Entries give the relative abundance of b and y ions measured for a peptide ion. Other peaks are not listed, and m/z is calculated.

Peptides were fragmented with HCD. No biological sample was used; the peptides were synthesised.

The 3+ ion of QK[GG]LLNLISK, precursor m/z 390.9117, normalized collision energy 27
147.113,34 y1
230.660,8 y4^2
234.145,100 y2
299.190,4 b4^2
347.229,82 y3
371.204,9 b2
460.313,37 y4
484.288,16 b3
574.356,46 y5
597.372,9 b4
687.440,14 y6
711.415,15 b5
800.524,5 y7
824.499,4 b6

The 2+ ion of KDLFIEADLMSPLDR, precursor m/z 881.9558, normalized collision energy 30
175.119,31 y1
244.129,26 b2
357.213,29 b3
500.283,23 y4
504.282,25 b4
587.315,25 y5
617.366,34 b5
718.355,20 y6
746.408,14 b6
817.445,14 b7
831.439,41 y7
932.472,16 b8
946.466,35 y8
1017.503,52 y9
1045.556,7 b9
1146.546,100 y10
1176.597,6 b10
1259.630,52 y11
1263.629,3 b11
1406.698,24 y12
1519.782,9 y13
1634.809,12 y14

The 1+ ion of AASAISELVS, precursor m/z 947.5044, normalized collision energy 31
143.081,7 b2
205.118,7 y2
230.114,20 b3
301.151,100 b4
318.202,5 y3
414.235,67 b5
501.267,17 b6
630.309,76 b7
743.393,42 b8
842.462,7 b9

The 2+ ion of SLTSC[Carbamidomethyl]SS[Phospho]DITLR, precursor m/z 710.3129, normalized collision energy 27
175.119,35 y1
201.123,100 b2
288.203,16 y2
302.171,46 b3
389.251,77 y3
502.335,26 y4
516.215,29 y8^2
559.731,40 y9^2
610.255,96 y10^2
666.797,11 y11^2
871.392,44 y7
1031.423,25 y8
1118.455,80 y9
1219.502,52 y10

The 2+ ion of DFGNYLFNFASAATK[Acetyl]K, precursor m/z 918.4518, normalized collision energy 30
147.113,6 y1
263.103,23 b2
317.218,17 y2
320.124,10 b3
418.266,28 y3
434.167,24 b4
489.303,24 y4
560.340,16 y5
597.230,41 b5
647.372,34 y6
710.314,13 b6
718.409,39 y7
857.383,4 b7
865.478,30 y8
971.426,2 b8
979.521,60 y9
1118.494,3 b9
1126.589,100 y10
1239.673,55 y11
1402.737,16 y12
1516.779,2 y13
1573.801,4 y14

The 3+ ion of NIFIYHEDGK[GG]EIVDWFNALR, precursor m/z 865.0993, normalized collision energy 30
175.119,10 y1
228.134,53 b2
288.203,5 y2
375.203,34 b3
473.283,16 y4
488.287,7 b4
620.352,31 y5
666.323,4 b10^2
730.844,11 b11^2
787.386,9 b12^2
788.409,9 b6
806.431,59 y6
836.920,6 b13^2
894.434,5 b14^2
921.458,100 y7
971.974,24 y15^2
987.473,4 b15^2
1020.526,85 y8
1032.479,6 b8
1053.506,29 y16^2
1089.500,5 b9
1110.048,21 y17^2
1133.610,29 y9
1183.582,55 y18^2
1262.653,16 y10
1331.638,6 b10
1561.812,6 y12

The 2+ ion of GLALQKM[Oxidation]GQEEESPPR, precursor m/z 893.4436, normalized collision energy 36
171.113,28 b2
175.119,7 y1
242.150,100 b3
272.172,4 y2
355.234,17 b4
369.224,34 y3
456.257,31 y4
483.293,4 b5
585.299,13 y5
652.301,7 y11^2
714.342,16 y6
716.330,1 y12^2
758.423,2 b7
772.872,3 y13^2
808.391,3 y14^2
843.384,14 y7
971.443,8 y8
1028.464,59 y9
1175.500,16 y10
1303.595,9 y11
1431.653,4 y12

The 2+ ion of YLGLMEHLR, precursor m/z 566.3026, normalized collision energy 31
175.119,7 y1
277.155,13 b2
288.203,4 y2
334.176,16 b3
343.176,2 y5^2
399.718,3 y6^2
425.262,7 y3
428.229,16 y7^2
484.771,12 y8^2
554.305,12 y4
685.345,30 y5
798.429,7 y6
855.451,100 y7
968.535,9 y8

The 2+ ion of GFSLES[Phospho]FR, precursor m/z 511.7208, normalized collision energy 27
175.119,16 y1
205.097,51 b2
292.129,34 b3
322.187,20 y2
366.160,8 y5^2
409.676,13 y6^2
489.186,17 y3
618.228,29 y4
731.312,29 y5
818.344,100 y6

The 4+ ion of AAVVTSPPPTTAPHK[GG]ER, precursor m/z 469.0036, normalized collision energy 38
143.081,20 b2
175.119,20 y1
242.150,26 b3
304.162,5 y2
341.218,6 b4
342.183,12 y4^2
384.204,4 y9^3
390.709,32 y5^2
416.555,11 y10^3
426.228,6 y6^2
448.905,3 y11^3
476.752,7 y7^2
527.275,9 y8^2
529.298,4 b6
546.299,15 y3
575.802,29 y9^2
624.328,58 y10^2
672.855,10 y11^2
683.358,13 y4
780.411,100 y5
851.448,19 y6
952.496,30 y7
1053.544,21 y8
1150.596,22 y9
1247.649,10 y10